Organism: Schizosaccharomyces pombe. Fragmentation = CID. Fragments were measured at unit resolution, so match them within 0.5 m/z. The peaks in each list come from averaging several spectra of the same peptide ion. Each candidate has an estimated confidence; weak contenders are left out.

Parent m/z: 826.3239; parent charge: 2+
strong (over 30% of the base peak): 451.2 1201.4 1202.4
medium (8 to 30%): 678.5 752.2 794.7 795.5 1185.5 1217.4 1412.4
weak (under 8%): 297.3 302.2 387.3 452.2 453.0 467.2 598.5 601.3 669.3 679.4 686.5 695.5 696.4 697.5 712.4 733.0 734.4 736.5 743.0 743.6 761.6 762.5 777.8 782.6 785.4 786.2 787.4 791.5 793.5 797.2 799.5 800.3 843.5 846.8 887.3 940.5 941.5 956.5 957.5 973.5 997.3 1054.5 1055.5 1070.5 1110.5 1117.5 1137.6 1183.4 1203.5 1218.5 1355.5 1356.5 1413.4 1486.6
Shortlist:
* APAGPPGM(ox)GGMGGM(ox)PGMM(ox) (confidence 50%)
* APAGPPGMGGM(ox)GGM(ox)PGMM(ox) (confidence 20%)
* APAGPPGM(ox)GGM(ox)GGMPGMM(ox) (confidence 10%)
* APAGPPGM(ox)GGMGGM(ox)PGM(ox)M (confidence 5%)
Too few site-determining ions to place the modification firmly.
Protein match: Heat shock protein 60, mitochondrial (hsp60, Q09864); Residues: 565-582; Species: Schizosaccharomyces pombe
Ions assigned for the leading candidate: y4 451.2, y4 isotope 452.2, b8 695.5, b8 isotope 696.4, y7 712.4, b9-H2O 734.4, b9 752.2, b10-H2O 791.5, b11 940.5, b11 isotope 941.5, b12 997.3, b13 1054.5, b13 isotope 1055.5, b14-H2O 1183.4, b14 1201.4, b14 isotope 1202.4, y15 1412.4, y15 isotope 1413.4, b17 1486.6